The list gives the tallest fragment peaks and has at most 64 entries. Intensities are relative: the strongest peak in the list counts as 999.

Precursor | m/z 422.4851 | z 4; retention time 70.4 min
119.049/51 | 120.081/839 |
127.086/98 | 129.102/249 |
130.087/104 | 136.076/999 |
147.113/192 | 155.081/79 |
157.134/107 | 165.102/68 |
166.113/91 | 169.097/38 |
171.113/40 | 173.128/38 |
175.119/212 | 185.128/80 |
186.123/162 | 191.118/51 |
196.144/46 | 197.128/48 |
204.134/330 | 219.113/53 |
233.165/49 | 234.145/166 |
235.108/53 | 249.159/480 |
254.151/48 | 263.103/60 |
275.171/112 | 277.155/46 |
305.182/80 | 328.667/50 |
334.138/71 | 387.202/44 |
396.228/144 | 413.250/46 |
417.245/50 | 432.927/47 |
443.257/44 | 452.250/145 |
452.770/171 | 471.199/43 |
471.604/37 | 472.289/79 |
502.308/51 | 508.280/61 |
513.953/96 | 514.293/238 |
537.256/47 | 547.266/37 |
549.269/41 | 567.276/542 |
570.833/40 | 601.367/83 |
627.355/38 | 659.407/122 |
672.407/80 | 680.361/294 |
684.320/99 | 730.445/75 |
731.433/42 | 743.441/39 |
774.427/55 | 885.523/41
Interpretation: FQDRHVIFLAERR
Conf.: 0.99
Molecular formula: C76H119N25O19
Monoisotopic mass: 1685.9114 Da
Precursor error: -0.1 ppm
Matched intensity: 24%
Cleavages seen: 8 of 12
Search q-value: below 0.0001
Source protein: Small ribosomal subunit protein eS7A (RPS7A, P26786)
Position in protein: 85-97
Residues the ladder does not order: Q2-D3, F8-E11
Matched peaks:
175.119,y1 +R
166.113,y2++ +R
396.228,y6++
452.770,y7++ +I
502.308,y8++ +V
570.833,y9++ +H
432.927,y10+++ +R
513.953,y12+++ +QD
547.266,b4
684.320,b5 +H
627.355,y5-NH3
774.427,y6-NH3
537.256,internal-QDRH
120.081,imm(F)

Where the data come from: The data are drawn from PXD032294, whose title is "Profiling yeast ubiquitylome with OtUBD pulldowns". The biological source of the sample is Saccharomyces cerevisiae. Experimental condition: material: whole cell lysate, affinity pulldown eluate; medium: YPD; time: mid-exponential phase. Proteins were subjected to digestion with trypsin. MS used: Q Exactive.